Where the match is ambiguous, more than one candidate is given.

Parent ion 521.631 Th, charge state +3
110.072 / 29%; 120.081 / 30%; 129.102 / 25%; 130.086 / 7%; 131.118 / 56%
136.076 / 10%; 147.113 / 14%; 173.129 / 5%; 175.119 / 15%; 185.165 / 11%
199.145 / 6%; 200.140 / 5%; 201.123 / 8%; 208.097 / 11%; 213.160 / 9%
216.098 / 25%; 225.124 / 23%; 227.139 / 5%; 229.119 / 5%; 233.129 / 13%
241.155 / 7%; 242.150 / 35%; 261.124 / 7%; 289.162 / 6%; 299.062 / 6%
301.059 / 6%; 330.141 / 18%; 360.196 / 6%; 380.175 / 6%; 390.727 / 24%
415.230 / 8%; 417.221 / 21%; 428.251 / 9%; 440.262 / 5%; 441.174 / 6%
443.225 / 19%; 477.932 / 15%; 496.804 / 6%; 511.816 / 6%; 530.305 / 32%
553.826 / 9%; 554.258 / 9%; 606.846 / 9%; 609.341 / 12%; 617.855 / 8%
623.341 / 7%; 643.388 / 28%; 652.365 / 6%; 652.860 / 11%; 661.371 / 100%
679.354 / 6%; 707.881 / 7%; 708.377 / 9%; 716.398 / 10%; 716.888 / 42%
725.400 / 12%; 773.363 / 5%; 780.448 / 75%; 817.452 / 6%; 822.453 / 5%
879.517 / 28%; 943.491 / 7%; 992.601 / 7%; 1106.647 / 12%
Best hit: LQSQNLVHLLQNR (very high, 99%)
Modifications: none
Intensity explained: 65%
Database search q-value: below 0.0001
Species: Drosophila melanogaster
Residues whose order the peaks leave open: none
Assignments:
110.072 / 29% "imm(H)"; 120.081 / 30% "none"; 129.102 / 25% "none"; 130.086 / 7% "none"; 131.118 / 56% "none"
136.076 / 10% "none"; 147.113 / 14% "none"; 173.129 / 5% "none"; 175.119 / 15% "y1+"; 185.165 / 11% "LV-CO internal"
199.145 / 6% "none"; 200.140 / 5% "none"; 201.123 / 8% "none"; 208.097 / 11% "none"; 213.160 / 9% "LV internal"
216.098 / 25% "QS internal"; 225.124 / 23% "b2-NH3+"; 227.139 / 5% "none"; 229.119 / 5% "none"; 233.129 / 13% "none"
241.155 / 7% "none"; 242.150 / 35% "b2+"; 261.124 / 7% "none"; 289.162 / 6% "y2+"; 299.062 / 6% "none"
301.059 / 6% "none"; 330.141 / 18% "SQN internal"; 360.196 / 6% "none"; 380.175 / 6% "none"; 390.727 / 24% "y6++"
415.230 / 8% "none"; 417.221 / 21% "y3+"; 428.251 / 9% "none"; 440.262 / 5% "y7++"; 441.174 / 6% "none"
443.225 / 19% "SQNL internal"; 477.932 / 15% "none"; 496.804 / 6% "y8++"; 511.816 / 6% "none"; 530.305 / 32% "y4+"
553.826 / 9% "y9++"; 554.258 / 9% "b5-NH3+"; 606.846 / 9% "none"; 609.341 / 12% "y10-NH3++"; 617.855 / 8% "y10++"
623.341 / 7% "none"; 643.388 / 28% "y5+"; 652.365 / 6% "y11-H2O++"; 652.860 / 11% "y11-NH3++"; 661.371 / 100% "y11++"
679.354 / 6% "none"; 707.881 / 7% "none"; 708.377 / 9% "none"; 716.398 / 10% "y12-H2O++"; 716.888 / 42% "y12-NH3++"
725.400 / 12% "y12++"; 773.363 / 5% "none"; 780.448 / 75% "y6+"; 817.452 / 6% "none"; 822.453 / 5% "none"
879.517 / 28% "y7+"; 943.491 / 7% "none"; 992.601 / 7% "y8+"; 1106.647 / 12% "y9+"

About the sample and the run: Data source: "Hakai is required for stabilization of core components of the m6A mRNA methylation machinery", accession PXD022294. Taxon: Drosophila melanogaster. Sample details: strain: S2R+; material: cells; genotype: control knockdown (lacZ dsRNA). The peptides come from proteins digested with trypsin. Fragment spectra were generated by HCD and measured on Q Exactive Plus.